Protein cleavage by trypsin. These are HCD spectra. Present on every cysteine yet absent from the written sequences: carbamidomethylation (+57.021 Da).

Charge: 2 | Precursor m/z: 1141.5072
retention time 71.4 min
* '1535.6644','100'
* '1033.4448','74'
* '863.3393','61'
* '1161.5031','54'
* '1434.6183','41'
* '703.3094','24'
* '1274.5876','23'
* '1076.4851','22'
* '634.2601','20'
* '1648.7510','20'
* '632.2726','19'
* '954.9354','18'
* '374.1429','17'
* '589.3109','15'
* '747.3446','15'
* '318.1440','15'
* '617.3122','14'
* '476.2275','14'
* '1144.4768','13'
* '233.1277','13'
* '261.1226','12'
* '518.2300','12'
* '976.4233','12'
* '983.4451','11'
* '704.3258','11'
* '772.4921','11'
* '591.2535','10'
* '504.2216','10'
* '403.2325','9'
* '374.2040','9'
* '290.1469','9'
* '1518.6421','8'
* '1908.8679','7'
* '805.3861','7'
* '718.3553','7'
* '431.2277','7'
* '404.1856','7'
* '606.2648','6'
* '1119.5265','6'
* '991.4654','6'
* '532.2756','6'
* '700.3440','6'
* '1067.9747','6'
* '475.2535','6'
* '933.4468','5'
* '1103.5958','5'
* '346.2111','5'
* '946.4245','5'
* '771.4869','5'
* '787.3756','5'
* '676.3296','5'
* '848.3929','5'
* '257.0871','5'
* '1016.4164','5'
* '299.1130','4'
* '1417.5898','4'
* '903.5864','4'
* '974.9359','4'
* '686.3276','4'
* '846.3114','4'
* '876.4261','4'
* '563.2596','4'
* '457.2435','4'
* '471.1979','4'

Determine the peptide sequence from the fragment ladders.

Given a precursor m/z of 1141.5072 and a charge of 2+, the neutral mass equals 2281.000 Da.

The y series goes from the C-terminus, and its starting value is water plus a proton (19.018):
y2 290.1469: +271.1291 = possibly D + R
y3 404.1856: +114.0387 = N
y4 518.2300: +114.0444 = N
y5 632.2726: +114.0426 = N
y6 703.3094: +71.0368 = A
y7 863.3393: +160.0299 = C(+57.02)
y8 976.4233: +113.0840 = L/I
y9 1033.4448: +57.0215 = G
y10 1161.5031: +128.0583 = Q
y11 1274.5876: +113.0845 = L/I
y12 1434.6183: +160.0307 = C(+57.02)
y13 1535.6644: +101.0461 = T
y14 1648.7510: +113.0866 = L/I
y16 1908.8679: +260.1169 = possibly L/I + M(+15.99), or P + Y
Step from the final y ion to the whole peptide (MH+): 373.14 = a stretch that the mass alone does not identify

Stepping through the b ions from the N-terminus, beginning from a proton (1.007):
b(n) 374.1429: +373.1356 = a stretch that the mass alone does not identify
b(n) 471.1979: +97.0550 = P
b(n) 634.2601: +163.0622 = Y
b(n) 747.3446: +113.0845 = L/I
b(n) 848.3929: +101.0483 = T

What the steps support is [373.1356]PYLTCLQGLCANNN[271.1291]; they leave the rest open. L stands for leucine or isoleucine, which have the same mass.

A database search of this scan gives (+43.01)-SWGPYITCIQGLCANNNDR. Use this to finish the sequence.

- (+43.01)-SWG: calculated 373.139, observed 373.1356
- DR: calculated 271.128, observed 271.1291
Whole peptide: calculated 2281.000 Da, measured 2281.000.

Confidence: 99%
Fragment annotation: 233.1277 int PY-CO | 261.1226 int PY | 290.1469 y2 | 299.1130 b2-H2O | 318.1440 int GPY | 374.1429 b3 | 374.2040 int PYI | 404.1856 y3 | 431.2277 int GPYI | 471.1979 b4 | 475.2535 int PYIT | 504.2216 int WGPY | 518.2300 y4 | 606.2648 a5 | 632.2726 y5 | 634.2601 b5 | 703.3094 y6 | 747.3446 b6 | 846.3114 y7-NH3 | 848.3929 b7 | 863.3393 y7 | 946.4245 y16-NH3++ | 954.9354 y16++ | 974.9359 y17-NH3++ | 976.4233 y8 | 983.4451 y17++ | 1016.4164 y9-NH3 | 1033.4448 y9 | 1067.9747 y18-NH3++ | 1076.4851 y18++ | 1144.4768 y10-NH3 | 1161.5031 y10 | 1274.5876 y11 | 1417.5898 y12-NH3 | 1434.6183 y12 | 1518.6421 y13-NH3 | 1535.6644 y13 | 1648.7510 y14 | 1908.8679 y16